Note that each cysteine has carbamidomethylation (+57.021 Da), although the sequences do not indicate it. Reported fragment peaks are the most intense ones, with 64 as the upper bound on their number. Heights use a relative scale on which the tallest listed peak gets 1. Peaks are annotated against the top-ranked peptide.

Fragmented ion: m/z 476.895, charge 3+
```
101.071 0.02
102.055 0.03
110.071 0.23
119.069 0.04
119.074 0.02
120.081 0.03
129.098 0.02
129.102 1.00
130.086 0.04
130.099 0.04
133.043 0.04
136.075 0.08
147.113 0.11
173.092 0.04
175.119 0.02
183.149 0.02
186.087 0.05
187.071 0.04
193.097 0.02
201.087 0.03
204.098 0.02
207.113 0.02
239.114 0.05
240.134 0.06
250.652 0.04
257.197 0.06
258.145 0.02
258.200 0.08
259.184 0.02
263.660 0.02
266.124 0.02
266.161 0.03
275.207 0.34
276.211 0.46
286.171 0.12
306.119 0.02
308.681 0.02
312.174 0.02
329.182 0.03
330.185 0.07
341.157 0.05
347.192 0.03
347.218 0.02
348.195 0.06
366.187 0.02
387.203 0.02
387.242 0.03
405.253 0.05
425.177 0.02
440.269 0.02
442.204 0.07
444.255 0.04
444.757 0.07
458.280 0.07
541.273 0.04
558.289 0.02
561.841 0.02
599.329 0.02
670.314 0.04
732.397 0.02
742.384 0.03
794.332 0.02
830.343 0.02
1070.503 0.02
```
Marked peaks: immonium Q = 101.071 | immonium E = 102.055 | immonium H = 110.071 | immonium C(cam) = 133.043 | immonium Y = 136.075 | y2-H2O = 186.087 | y2-NH3 = 187.071 | y2 = 204.098 | b2 = 266.161 | y3 = 341.157 | b3-H2O = 347.218 | y4-NH3 = 425.177 | y4 = 442.204 | y5 = 541.273 | b5 = 599.329 | y6 = 670.314 | y7 = 830.343 | b9-H2O = 1070.503
Rank 1: HKVYACEVTHQG
P(correct): 98%
Other candidates: none found
PTMs: only the fixed ones
Molecular formula: C61H93N19O19S
Theoretical neutral mass: 1427.6616 Da
Bond coverage: 7 of 11
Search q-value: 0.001
Observed mass: 1427.663 Da
Termini: one end was not made by the enzyme
Residues the ladder does not order: H1-K2, V3-A5, Q11-G12

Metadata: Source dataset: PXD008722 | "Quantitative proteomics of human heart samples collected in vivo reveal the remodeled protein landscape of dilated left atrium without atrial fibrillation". The sample is from Homo sapiens. Sample details: material: right atrium biopsy; clinical group: mitral valve regurgitation; fraction: 3. The digesting enzyme was trypsin. Fragmentation: HCD; instrument: Q Exactive.